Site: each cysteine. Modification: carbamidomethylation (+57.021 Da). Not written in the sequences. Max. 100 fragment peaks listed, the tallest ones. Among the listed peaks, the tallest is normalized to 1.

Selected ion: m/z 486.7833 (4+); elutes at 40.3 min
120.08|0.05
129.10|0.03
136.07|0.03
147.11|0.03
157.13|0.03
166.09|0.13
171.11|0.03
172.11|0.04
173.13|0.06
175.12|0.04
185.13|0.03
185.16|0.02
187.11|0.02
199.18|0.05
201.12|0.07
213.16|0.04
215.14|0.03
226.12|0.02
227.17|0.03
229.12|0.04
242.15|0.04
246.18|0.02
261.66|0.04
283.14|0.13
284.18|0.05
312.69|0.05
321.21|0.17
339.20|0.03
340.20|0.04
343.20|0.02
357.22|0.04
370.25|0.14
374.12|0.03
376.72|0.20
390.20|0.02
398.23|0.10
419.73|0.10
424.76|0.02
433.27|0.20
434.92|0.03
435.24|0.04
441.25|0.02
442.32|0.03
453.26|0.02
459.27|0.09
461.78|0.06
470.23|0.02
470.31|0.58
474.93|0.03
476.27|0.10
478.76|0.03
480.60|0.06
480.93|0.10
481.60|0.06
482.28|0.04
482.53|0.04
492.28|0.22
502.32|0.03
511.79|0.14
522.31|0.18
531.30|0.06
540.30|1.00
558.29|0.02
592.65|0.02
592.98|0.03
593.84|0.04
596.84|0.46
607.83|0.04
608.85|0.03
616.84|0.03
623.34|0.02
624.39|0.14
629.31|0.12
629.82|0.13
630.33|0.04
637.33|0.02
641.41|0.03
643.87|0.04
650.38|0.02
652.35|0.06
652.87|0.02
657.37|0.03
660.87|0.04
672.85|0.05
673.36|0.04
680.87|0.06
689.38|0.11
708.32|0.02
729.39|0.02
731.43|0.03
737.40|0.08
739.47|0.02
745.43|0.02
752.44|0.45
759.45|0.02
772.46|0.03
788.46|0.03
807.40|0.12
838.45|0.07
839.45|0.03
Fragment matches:
mz,ion
175.12,y1
522.31,y4
261.66,y4^2+
650.38,y5
737.40,y6
838.45,y7
419.73,y7^2+
476.27,y8^2+
511.79,y9^2+
540.30,y10^2+
596.84,y11^2+
398.23,y11^3+
660.87,y12^2+
689.38,y13^2+
492.28,y14^3+
357.22,b3
470.31,b4
284.18,b5^2+
624.39,b6
312.69,b6^2+
752.44,b7
376.72,b7^2+
433.27,b8^2+
461.78,b9^2+
531.30,y10-H2O^2+
652.35,y12-NH3^2+
680.87,y13-NH3^2+
729.39,y14-NH3^2+
442.32,a4
482.28,prec-H2O^4+
482.53,prec-NH3^4+
157.13,AL-CO internal
171.11,LG internal
173.13,LS-CO internal
185.13,AL internal
201.12,LS internal
215.14,LT internal
226.12,QP internal
242.15,QL internal
283.14,PGQ internal
339.20,QPL internal
343.20,GALT internal
Top candidate: RLSLPGQLGALTSQPLHR
Confidence in the match: near certain, 99%
Mods: none; Chemical formula: C85H146N28O24; Precursor error: -1.2 ppm; Matched intensity: 67%; Bonds covered: 13 of 17; Order taken from the database: R1-S3, P15-H17

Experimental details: Sample conditions: run type: standard. Fragmentation method: HCD. Source: synthetic peptides.